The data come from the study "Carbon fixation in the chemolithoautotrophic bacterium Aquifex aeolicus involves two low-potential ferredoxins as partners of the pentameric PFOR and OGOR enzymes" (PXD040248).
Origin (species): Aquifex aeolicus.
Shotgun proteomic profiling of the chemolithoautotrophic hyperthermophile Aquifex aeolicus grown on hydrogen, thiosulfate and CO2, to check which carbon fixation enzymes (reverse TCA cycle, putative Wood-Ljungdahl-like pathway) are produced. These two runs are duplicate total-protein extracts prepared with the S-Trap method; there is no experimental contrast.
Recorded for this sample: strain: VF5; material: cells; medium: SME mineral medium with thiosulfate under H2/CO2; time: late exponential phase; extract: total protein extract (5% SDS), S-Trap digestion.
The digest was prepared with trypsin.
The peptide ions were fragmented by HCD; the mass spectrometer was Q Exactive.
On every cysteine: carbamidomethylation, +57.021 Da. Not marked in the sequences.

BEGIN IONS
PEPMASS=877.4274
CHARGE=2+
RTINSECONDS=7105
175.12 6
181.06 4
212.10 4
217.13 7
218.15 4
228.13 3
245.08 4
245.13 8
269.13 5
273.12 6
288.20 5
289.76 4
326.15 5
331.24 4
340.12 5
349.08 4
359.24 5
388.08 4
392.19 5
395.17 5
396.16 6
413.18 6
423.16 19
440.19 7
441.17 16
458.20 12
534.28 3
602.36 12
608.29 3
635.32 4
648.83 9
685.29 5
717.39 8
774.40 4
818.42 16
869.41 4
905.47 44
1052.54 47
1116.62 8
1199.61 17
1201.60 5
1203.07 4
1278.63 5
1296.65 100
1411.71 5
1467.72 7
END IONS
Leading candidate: AGGTGNPFFSTDTAAALR (confidence 99%)
Chemical formula: C76H116N22O26 | Calculated mass: 1752.8431 Da | Precursor mass error: -1.6 ppm | Intensity explained: 72% | Bonds covered: 10 of 17 | Observed mass: 1752.840 Da | Cleavage: one end was not made by the enzyme
Interpreted peaks: 1296.65 y12, 1052.54 y10, 905.47 y9, 1199.61 y11, 441.17 b6-NH3, 602.36 y6, 458.20 b6, 648.83 y12 2+, 245.13 int. PF, 717.39 y7, 217.13 int. PF-CO, 1467.72 y14, 440.19 b6-H2O, 175.12 y1, 273.12 int. TGN, 392.19 int. PFF, 326.15 b5-H2O, 359.24 y3, 269.13 b4-H2O, 288.20 y2, 685.29 b8-NH3, 212.10 int. NP